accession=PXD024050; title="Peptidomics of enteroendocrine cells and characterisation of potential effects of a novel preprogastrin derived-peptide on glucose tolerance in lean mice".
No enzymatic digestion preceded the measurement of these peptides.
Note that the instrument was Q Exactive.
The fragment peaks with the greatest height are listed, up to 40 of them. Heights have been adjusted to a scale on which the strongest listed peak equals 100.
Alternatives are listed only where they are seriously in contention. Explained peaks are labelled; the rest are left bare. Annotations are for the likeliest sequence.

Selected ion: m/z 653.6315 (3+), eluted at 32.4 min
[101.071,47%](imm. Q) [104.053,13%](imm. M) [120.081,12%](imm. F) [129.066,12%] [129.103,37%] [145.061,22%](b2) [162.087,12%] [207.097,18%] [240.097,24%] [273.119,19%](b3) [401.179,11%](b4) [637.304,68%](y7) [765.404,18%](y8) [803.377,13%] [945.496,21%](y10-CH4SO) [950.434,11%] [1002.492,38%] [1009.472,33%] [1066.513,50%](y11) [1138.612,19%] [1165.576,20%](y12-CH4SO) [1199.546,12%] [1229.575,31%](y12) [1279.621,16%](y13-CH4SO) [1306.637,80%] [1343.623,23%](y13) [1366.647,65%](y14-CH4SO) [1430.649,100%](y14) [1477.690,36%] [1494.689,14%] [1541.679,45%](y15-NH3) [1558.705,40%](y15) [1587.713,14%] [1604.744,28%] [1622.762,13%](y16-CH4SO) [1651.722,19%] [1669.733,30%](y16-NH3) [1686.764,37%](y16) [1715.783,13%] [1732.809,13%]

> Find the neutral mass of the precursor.
The calculation (m/z − 1.00728) × 3 returns 1957.873 Da.

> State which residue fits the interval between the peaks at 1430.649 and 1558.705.
The gap equals 128.056 and corresponds to glutamine (Q), which has a residue mass of 128.059.

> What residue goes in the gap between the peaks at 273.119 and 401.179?
Subtraction gives 128.060, which matches the residue mass of glutamine (Q) (128.059).

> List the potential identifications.
SGQQQSNYGPM(ox)KGGSFGGR (prob. 98%)

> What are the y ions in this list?
y7, y8, y11, y12, y13, y14, y15 and y16.